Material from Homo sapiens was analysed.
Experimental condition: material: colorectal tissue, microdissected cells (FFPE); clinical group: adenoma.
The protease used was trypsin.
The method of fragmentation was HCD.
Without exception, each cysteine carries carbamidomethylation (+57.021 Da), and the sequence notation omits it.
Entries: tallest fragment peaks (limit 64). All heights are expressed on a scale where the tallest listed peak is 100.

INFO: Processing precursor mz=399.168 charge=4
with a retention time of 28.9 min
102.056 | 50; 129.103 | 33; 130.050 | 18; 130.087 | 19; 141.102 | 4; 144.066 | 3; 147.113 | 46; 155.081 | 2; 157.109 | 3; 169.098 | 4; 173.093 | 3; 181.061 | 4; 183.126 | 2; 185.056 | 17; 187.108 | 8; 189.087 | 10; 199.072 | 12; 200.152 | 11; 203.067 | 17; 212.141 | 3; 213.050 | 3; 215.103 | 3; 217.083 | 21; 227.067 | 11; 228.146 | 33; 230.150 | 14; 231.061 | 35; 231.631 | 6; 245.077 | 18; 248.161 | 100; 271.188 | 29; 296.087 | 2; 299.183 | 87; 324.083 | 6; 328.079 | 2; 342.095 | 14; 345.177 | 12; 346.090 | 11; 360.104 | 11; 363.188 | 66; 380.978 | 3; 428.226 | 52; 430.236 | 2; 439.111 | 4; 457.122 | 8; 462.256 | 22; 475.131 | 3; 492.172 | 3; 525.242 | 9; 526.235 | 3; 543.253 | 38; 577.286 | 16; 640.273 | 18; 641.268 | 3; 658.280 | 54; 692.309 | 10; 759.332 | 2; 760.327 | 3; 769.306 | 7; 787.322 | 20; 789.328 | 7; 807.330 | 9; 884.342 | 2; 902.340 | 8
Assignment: RAAEDDEDDDVDTK
Certainty: 0.99
Share of listed intensity explained: 89% | Cleavages seen: 12 of 13 | From protein: Prothymosin alpha (PTMA, P06454) | Location: 90-103 | Species: Homo sapiens | Measured neutral mass: 1592.643 Da
Ion assignments:
102.056 | 50 = imm(E); 129.103 | 33 = y1-H2O; 130.050 | 18 = ?; 130.087 | 19 = y1-NH3; 141.102 | 4 = ?; 144.066 | 3 = ?; 147.113 | 46 = y1; 155.081 | 2 = ?; 157.109 | 3 = ?; 169.098 | 4 = ?; 173.093 | 3 = y3-H2O(2+); 181.061 | 4 = ?; 183.126 | 2 = ?; 185.056 | 17 = ?; 187.108 | 8 = int. DV-CO; 189.087 | 10 = int. DT-CO; 199.072 | 12 = int. DT-H2O; 200.152 | 11 = a2; 203.067 | 17 = int. DD-CO; 212.141 | 3 = ?; 213.050 | 3 = ?; 215.103 | 3 = int. DV; 217.083 | 21 = int. DT; 227.067 | 11 = int. ED-H2O; 228.146 | 33 = b2; 230.150 | 14 = y2-H2O; 231.061 | 35 = int. DD; 231.631 | 6 = y4(2+); 245.077 | 18 = int. ED; 248.161 | 100 = y2; 271.188 | 29 = a3; 296.087 | 2 = ?; 299.183 | 87 = b3; 324.083 | 6 = ?; 328.079 | 2 = ?; 342.095 | 14 = int. EDD-H2O; 345.177 | 12 = y3-H2O; 346.090 | 11 = int. DDD; 360.104 | 11 = int. EDD; 363.188 | 66 = y3; 380.978 | 3 = ?; 428.226 | 52 = b4; 430.236 | 2 = ?; 439.111 | 4 = ?; 457.122 | 8 = ?; 462.256 | 22 = y4; 475.131 | 3 = int. DDED; 492.172 | 3 = ?; 525.242 | 9 = b5-H2O; 526.235 | 3 = ?; 543.253 | 38 = b5; 577.286 | 16 = y5; 640.273 | 18 = b6-H2O; 641.268 | 3 = ?; 658.280 | 54 = b6; 692.309 | 10 = y6; 759.332 | 2 = a7; 760.327 | 3 = ?; 769.306 | 7 = b7-H2O; 787.322 | 20 = b7; 789.328 | 7 = y7-H2O; 807.330 | 9 = ?; 884.342 | 2 = b8-H2O; 902.340 | 8 = ?